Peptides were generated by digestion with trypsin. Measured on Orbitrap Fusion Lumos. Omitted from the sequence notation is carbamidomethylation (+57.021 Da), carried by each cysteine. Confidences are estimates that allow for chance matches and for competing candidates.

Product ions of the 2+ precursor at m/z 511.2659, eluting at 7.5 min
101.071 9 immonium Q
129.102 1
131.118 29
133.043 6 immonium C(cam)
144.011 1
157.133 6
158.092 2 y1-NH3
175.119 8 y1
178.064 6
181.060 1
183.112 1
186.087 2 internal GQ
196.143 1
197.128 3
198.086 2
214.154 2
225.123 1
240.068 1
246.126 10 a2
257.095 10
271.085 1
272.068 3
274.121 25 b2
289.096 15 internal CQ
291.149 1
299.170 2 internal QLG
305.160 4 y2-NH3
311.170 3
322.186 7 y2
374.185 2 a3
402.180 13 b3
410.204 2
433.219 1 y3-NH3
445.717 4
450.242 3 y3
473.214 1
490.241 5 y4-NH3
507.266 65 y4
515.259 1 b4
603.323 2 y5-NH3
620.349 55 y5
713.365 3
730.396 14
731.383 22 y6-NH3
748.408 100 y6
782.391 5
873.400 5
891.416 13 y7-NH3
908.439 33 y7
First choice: LCQLGQFR
Conf.: weak, 50%
Alternative assignments: LCQIGQFR - weak, 50%
The sequence fits with Ile and with Leu.